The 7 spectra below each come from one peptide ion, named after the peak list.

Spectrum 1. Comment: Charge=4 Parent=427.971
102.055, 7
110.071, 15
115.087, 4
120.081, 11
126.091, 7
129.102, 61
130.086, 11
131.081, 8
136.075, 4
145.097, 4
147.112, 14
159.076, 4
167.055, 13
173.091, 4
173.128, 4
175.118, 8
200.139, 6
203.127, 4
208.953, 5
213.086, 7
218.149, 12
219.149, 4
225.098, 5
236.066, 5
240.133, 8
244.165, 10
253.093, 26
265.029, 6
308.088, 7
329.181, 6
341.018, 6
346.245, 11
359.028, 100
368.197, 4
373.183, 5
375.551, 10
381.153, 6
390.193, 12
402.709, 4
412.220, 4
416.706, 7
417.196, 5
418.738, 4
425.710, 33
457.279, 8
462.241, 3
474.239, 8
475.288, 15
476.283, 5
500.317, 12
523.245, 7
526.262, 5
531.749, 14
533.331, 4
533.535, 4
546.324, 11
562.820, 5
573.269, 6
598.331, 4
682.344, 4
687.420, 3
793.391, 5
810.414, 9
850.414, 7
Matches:
1. DHQLREAPDTAEKAK (almost certain, 99%)
Modified residues: none | Explained intensity: 48% | Protein's organism: Homo sapiens | Observed mass: 1707.855 Da
Fragment assignments:
102.055, 7 imm E
110.071, 15 imm H
115.087, 4 ?
120.081, 11 ?
126.091, 7 ?
129.102, 61 y1-18
130.086, 11 y1-17
131.081, 8 ?
136.075, 4 ?
145.097, 4 ?
147.112, 14 y1
159.076, 4 ?
167.055, 13 ?
173.091, 4 ?
173.128, 4 ?
175.118, 8 ?
200.139, 6 y2-18
203.127, 4 ?
208.953, 5 ?
213.086, 7 ?
218.149, 12 y2
219.149, 4 ?
225.098, 5 a2
236.066, 5 ?
240.133, 8 ?
244.165, 10 ?
253.093, 26 b2
265.029, 6 ?
308.088, 7 ?
329.181, 6 internal AEK
341.018, 6 ?
346.245, 11 y3
359.028, 100 ?
368.197, 4 ?
373.183, 5 ?
375.551, 10 ?
381.153, 6 b3
390.193, 12 b6^2+
402.709, 4 ?
412.220, 4 ?
416.706, 7 b7-18^2+
417.196, 5 b7-17^2+
418.738, 4 ?
425.710, 33 b7^2+
457.279, 8 y4-18
462.241, 3 ?
474.239, 8 b8^2+
475.288, 15 y4
476.283, 5 ?
500.317, 12 ?
523.245, 7 ?
526.262, 5 ?
531.749, 14 b9^2+
533.331, 4 ?
533.535, 4 ?
546.324, 11 y5
562.820, 5 ?
573.269, 6 b10-18^2+
598.331, 4 ?
682.344, 4 ?
687.420, 3 ?
793.391, 5 ?
810.414, 9 ?
850.414, 7 b7

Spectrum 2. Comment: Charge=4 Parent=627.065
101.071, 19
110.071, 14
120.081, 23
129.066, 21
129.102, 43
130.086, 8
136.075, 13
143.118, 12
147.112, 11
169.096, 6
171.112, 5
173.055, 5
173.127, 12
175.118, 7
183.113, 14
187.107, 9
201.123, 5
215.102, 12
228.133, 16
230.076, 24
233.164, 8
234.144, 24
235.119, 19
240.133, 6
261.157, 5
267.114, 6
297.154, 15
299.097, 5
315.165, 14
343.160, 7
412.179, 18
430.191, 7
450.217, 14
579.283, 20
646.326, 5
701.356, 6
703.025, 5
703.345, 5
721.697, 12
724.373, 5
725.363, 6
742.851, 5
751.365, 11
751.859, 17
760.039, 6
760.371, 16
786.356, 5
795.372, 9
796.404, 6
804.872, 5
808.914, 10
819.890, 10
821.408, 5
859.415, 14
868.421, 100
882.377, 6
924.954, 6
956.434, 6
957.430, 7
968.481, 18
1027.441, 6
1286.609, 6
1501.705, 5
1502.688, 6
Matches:
1. GAVDGGLSIPHSTKRFPGYDSESK (almost certain, 99%)
Modified residues: none | Explained intensity: 73% | Protein's organism: Homo sapiens | Observed mass: 2504.231 Da
Fragment assignments:
101.071, 19 a2
110.071, 14 imm H
120.081, 23 imm F
129.066, 21 b2
129.102, 43 y1-18
130.086, 8 y1-17
136.075, 13 imm Y
143.118, 12 internal AV-28
147.112, 11 y1
169.096, 6 ?
171.112, 5 internal AV
173.055, 5 internal DG
173.127, 12 internal LS-28
175.118, 7 ?
183.113, 14 internal LS-18
187.107, 9 internal VD-28
201.123, 5 internal LS
215.102, 12 internal VD
228.133, 16 b3
230.076, 24 internal DGG
233.164, 8 ?
234.144, 24 y2
235.119, 19 internal PH
240.133, 6 ?
261.157, 5 ?
267.114, 6 ?
297.154, 15 ?
299.097, 5 ?
315.165, 14 a4
343.160, 7 b4
412.179, 18 ?
430.191, 7 ?
450.217, 14 y4
579.283, 20 y15^3+
646.326, 5 ?
701.356, 6 ?
703.025, 5 ?
703.345, 5 ?
721.697, 12 y20^3+
724.373, 5 ?
725.363, 6 ?
742.851, 5 y13-17^2+
751.365, 11 y13^2+
751.859, 17 ?
760.039, 6 y21^3+
760.371, 16 y21^3+ M+1
786.356, 5 ?
795.372, 9 ?
796.404, 6 ?
804.872, 5 ?
808.914, 10 ?
819.890, 10 y14^2+
821.408, 5 ?
859.415, 14 y15-18^2+
868.421, 100 y15^2+
882.377, 6 y8
924.954, 6 y16^2+
956.434, 6 ?
957.430, 7 ?
968.481, 18 y17^2+
1027.441, 6 ?
1286.609, 6 ?
1501.705, 5 ?
1502.688, 6 ?

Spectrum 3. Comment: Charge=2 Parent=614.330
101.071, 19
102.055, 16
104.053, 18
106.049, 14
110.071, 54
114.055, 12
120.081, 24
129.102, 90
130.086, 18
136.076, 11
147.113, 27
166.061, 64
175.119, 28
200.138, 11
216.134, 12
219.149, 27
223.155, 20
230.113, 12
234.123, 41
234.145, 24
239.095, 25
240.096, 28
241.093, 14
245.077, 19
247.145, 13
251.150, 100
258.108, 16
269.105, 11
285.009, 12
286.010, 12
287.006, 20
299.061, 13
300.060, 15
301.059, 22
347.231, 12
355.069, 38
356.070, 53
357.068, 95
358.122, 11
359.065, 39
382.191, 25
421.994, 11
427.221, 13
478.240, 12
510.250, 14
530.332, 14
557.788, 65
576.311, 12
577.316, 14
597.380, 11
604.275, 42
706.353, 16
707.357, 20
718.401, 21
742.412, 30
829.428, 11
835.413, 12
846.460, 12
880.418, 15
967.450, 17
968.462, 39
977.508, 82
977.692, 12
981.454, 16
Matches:
1. IHMQKQDLSK (almost certain, 99%)
Modified residues: none | Explained intensity: 37% | Protein's organism: Homo sapiens | Observed mass: 1226.645 Da
Fragment assignments:
101.071, 19 imm Q
102.055, 16 ?
104.053, 18 imm M
106.049, 14 ?
110.071, 54 imm H
114.055, 12 ?
120.081, 24 ?
129.102, 90 y1-18
130.086, 18 y1-17
136.076, 11 ?
147.113, 27 y1
166.061, 64 ?
175.119, 28 ?
200.138, 11 ?
216.134, 12 y2-18
219.149, 27 ?
223.155, 20 a2
230.113, 12 ?
234.123, 41 ?
234.145, 24 y2
239.095, 25 ?
240.096, 28 ?
241.093, 14 ?
245.077, 19 ?
247.145, 13 ?
251.150, 100 b2
258.108, 16 ?
269.105, 11 ?
285.009, 12 ?
286.010, 12 ?
287.006, 20 ?
299.061, 13 ?
300.060, 15 ?
301.059, 22 ?
347.231, 12 y3
355.069, 38 ?
356.070, 53 ?
357.068, 95 ?
358.122, 11 ?
359.065, 39 ?
382.191, 25 b3
421.994, 11 ?
427.221, 13 ?
478.240, 12 ?
510.250, 14 b4
530.332, 14 ?
557.788, 65 y9^2+
576.311, 12 ?
577.316, 14 ?
597.380, 11 ?
604.275, 42 ?
706.353, 16 ?
707.357, 20 ?
718.401, 21 y6
742.412, 30 ?
829.428, 11 ?
835.413, 12 ?
846.460, 12 y7
880.418, 15 ?
967.450, 17 ?
968.462, 39 ?
977.508, 82 y8
977.692, 12 ?
981.454, 16 ?

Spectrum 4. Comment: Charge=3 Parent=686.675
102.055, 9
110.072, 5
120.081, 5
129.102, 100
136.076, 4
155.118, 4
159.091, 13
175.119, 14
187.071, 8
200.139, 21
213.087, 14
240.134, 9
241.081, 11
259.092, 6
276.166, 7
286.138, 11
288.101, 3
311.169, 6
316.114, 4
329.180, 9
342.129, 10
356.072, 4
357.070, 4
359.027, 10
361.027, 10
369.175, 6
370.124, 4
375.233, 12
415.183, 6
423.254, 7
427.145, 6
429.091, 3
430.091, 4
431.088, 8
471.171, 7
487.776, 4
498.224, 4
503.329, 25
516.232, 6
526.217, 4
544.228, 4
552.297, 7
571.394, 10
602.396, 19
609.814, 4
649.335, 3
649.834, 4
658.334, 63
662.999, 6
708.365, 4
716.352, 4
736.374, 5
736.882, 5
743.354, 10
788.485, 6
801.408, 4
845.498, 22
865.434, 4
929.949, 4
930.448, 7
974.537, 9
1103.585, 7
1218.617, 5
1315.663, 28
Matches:
1. AKEEEGVPDEEGWVKVTR (almost certain, 99%)
Modified residues: none | Explained intensity: 66% | Observed mass: 2057.003 Da
Fragment assignments:
102.055, 9 imm E
110.072, 5 ?
120.081, 5 ?
129.102, 100 ?
136.076, 4 ?
155.118, 4 ?
159.091, 13 imm W
175.119, 14 y1
187.071, 8 internal EG
200.139, 21 b2
213.087, 14 internal PD
240.134, 9 ?
241.081, 11 internal EE-18
259.092, 6 internal EE
276.166, 7 y2
286.138, 11 internal EGV
288.101, 3 ?
311.169, 6 b3-18
316.114, 4 internal EEG
329.180, 9 b3
342.129, 10 internal PDE
356.072, 4 ?
357.070, 4 ?
359.027, 10 ?
361.027, 10 ?
369.175, 6 internal GVPD
370.124, 4 ?
375.233, 12 y3
415.183, 6 internal EEGV
423.254, 7 y7^2+
427.145, 6 ?
429.091, 3 ?
430.091, 4 ?
431.088, 8 ?
471.171, 7 internal PDEE
487.776, 4 y8^2+
498.224, 4 ?
503.329, 25 y4
516.232, 6 internal KEEE
526.217, 4 ?
544.228, 4 ?
552.297, 7 y9^2+
571.394, 10 ?
602.396, 19 y5
609.814, 4 y10^2+
649.335, 3 y11-18^2+
649.834, 4 y11-17^2+
658.334, 63 y11^2+
662.999, 6 y17^3+
708.365, 4 ?
716.352, 4 ?
736.374, 5 y13^2+
736.882, 5 ?
743.354, 10 b7
788.485, 6 y6
801.408, 4 ?
845.498, 22 y7
865.434, 4 y15^2+
929.949, 4 y16^2+
930.448, 7 y16^2+ M+1
974.537, 9 y8
1103.585, 7 y9
1218.617, 5 y10
1315.663, 28 y11

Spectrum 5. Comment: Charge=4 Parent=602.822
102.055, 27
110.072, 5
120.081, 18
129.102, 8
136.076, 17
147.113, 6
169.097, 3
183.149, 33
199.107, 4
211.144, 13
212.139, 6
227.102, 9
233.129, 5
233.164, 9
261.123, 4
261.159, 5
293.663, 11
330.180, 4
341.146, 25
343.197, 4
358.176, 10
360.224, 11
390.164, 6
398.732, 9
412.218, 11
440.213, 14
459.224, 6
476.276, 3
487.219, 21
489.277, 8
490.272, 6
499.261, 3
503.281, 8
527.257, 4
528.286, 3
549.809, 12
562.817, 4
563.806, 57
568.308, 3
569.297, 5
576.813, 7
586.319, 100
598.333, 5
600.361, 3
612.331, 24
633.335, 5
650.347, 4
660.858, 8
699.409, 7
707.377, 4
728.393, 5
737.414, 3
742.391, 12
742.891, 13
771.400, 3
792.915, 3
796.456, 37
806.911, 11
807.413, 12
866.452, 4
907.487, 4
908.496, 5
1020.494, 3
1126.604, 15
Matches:
1. FLEHKGPVFAPPYEPLPENVK (almost certain, 99%)
Modified residues: none | Explained intensity: 84% | Protein's organism: Homo sapiens | Observed mass: 2407.259 Da
Fragment assignments:
102.055, 27 imm E
110.072, 5 imm H
120.081, 18 imm F
129.102, 8 y1-18
136.076, 17 imm Y
147.113, 6 y1
169.097, 3 internal AP
183.149, 33 internal PL-28
199.107, 4 internal EP-28
211.144, 13 internal PL
212.139, 6 ?
227.102, 9 internal EP
233.129, 5 internal PY-28
233.164, 9 a2
261.123, 4 internal PY
261.159, 5 b2
293.663, 11 y5^2+
330.180, 4 ?
341.146, 25 internal PEN
343.197, 4 y3-17
358.176, 10 internal PPY
360.224, 11 y3
390.164, 6 internal PYE
398.732, 9 y7^2+
412.218, 11 ?
440.213, 14 internal PENV
459.224, 6 ?
476.276, 3 ?
487.219, 21 internal PPYE
489.277, 8 ?
490.272, 6 ?
499.261, 3 ?
503.281, 8 ?
527.257, 4 b4
528.286, 3 b9^2+
549.809, 12 ?
562.817, 4 ?
563.806, 57 b10^2+
568.308, 3 y5-18
569.297, 5 y5-17
576.813, 7 ?
586.319, 100 y5
598.333, 5 ?
600.361, 3 ?
612.331, 24 b11^2+
633.335, 5 ?
650.347, 4 internal PLPENV
660.858, 8 b12^2+
699.409, 7 y6
707.377, 4 ?
728.393, 5 ?
737.414, 3 ?
742.391, 12 b13^2+
742.891, 13 b13^2+ M+1
771.400, 3 ?
792.915, 3 ?
796.456, 37 y7
806.911, 11 b14^2+
807.413, 12 b14^2+ M+1
866.452, 4 ?
907.487, 4 y8-18
908.496, 5 b8
1020.494, 3 ?
1126.604, 15 b10

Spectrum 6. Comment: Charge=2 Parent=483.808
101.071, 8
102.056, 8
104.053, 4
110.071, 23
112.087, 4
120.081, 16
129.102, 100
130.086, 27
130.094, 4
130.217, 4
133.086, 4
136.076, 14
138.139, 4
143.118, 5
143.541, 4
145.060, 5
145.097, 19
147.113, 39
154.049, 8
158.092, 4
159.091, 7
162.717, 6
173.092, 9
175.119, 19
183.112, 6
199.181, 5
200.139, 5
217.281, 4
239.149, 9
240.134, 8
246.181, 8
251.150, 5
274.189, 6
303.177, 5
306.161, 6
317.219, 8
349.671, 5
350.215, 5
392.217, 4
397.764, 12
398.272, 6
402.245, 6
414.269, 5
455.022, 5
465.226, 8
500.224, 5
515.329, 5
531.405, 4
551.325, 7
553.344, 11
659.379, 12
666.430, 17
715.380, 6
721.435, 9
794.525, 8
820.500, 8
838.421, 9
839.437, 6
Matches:
1. TAKLHVAVK (almost certain, 99%)
Modified residues: none | Explained intensity: 55% | Observed mass: 965.601 Da
Fragment assignments:
101.071, 8 ?
102.056, 8 ?
104.053, 4 ?
110.071, 23 imm H
112.087, 4 ?
120.081, 16 ?
129.102, 100 y1-18
130.086, 27 y1-17
130.094, 4 ?
130.217, 4 ?
133.086, 4 ?
136.076, 14 ?
138.139, 4 ?
143.118, 5 ?
143.541, 4 ?
145.060, 5 ?
145.097, 19 a2
147.113, 39 y1
154.049, 8 ?
158.092, 4 ?
159.091, 7 ?
162.717, 6 ?
173.092, 9 b2
175.119, 19 ?
183.112, 6 ?
199.181, 5 ?
200.139, 5 ?
217.281, 4 ?
239.149, 9 ?
240.134, 8 ?
246.181, 8 y2
251.150, 5 ?
274.189, 6 ?
303.177, 5 ?
306.161, 6 ?
317.219, 8 y3
349.671, 5 ?
350.215, 5 internal LHV
392.217, 4 ?
397.764, 12 y7^2+
398.272, 6 ?
402.245, 6 b8-17^2+
414.269, 5 b4
455.022, 5 ?
465.226, 8 ?
500.224, 5 ?
515.329, 5 ?
531.405, 4 ?
551.325, 7 b5
553.344, 11 y5
659.379, 12 ?
666.430, 17 y6
715.380, 6 ?
721.435, 9 b7
794.525, 8 y7
820.500, 8 b8
838.421, 9 ?
839.437, 6 ?

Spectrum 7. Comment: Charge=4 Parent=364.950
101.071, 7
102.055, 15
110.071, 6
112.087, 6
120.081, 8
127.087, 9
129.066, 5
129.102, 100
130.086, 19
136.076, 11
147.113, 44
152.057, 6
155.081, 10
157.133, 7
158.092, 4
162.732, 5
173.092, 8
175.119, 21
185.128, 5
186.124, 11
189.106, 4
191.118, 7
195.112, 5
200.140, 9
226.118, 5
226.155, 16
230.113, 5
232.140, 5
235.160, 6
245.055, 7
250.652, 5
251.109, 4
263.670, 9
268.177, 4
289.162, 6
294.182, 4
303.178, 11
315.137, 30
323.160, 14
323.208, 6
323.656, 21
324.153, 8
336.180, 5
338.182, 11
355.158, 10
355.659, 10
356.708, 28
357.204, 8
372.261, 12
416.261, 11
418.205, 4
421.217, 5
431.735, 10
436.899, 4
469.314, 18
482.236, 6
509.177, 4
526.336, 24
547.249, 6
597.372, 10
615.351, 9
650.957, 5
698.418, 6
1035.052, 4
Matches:
1. AGKTQGSETAGPPKK (almost certain, 99%)
Modified residues: none | Explained intensity: 42% | Protein's organism: Homo sapiens | Observed mass: 1455.771 Da
Fragment assignments:
101.071, 7 a2
102.055, 15 imm E
110.071, 6 ?
112.087, 6 ?
120.081, 8 b3-18^2+
127.087, 9 ?
129.066, 5 b2
129.102, 100 y1-18
130.086, 19 y1-17
136.076, 11 ?
147.113, 44 y1
152.057, 6 ?
155.081, 10 ?
157.133, 7 ?
158.092, 4 ?
162.732, 5 ?
173.092, 8 ?
175.119, 21 ?
185.128, 5 ?
186.124, 11 ?
189.106, 4 ?
191.118, 7 ?
195.112, 5 ?
200.140, 9 ?
226.118, 5 internal AGP
226.155, 16 ?
230.113, 5 internal TAG
232.140, 5 ?
235.160, 6 y4^2+
245.055, 7 ?
250.652, 5 ?
251.109, 4 ?
263.670, 9 y5^2+
268.177, 4 ?
289.162, 6 ?
294.182, 4 ?
303.178, 11 ?
315.137, 30 ?
323.160, 14 ?
323.208, 6 internal PPK
323.656, 21 ?
324.153, 8 ?
336.180, 5 ?
338.182, 11 ?
355.158, 10 ?
355.659, 10 ?
356.708, 28 ?
357.204, 8 ?
372.261, 12 y3
416.261, 11 ?
418.205, 4 ?
421.217, 5 ?
431.735, 10 ?
436.899, 4 ?
469.314, 18 y4
482.236, 6 ?
509.177, 4 ?
526.336, 24 y5
547.249, 6 ?
597.372, 10 y6
615.351, 9 ?
650.957, 5 ?
698.418, 6 y7
1035.052, 4 ?

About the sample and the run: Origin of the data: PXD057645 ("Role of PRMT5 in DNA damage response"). The biological source of the sample is Homo sapiens. Proteins were subjected to digestion with trypsin. MS/MS on Orbitrap Exploris 240, fragmentation by HCD.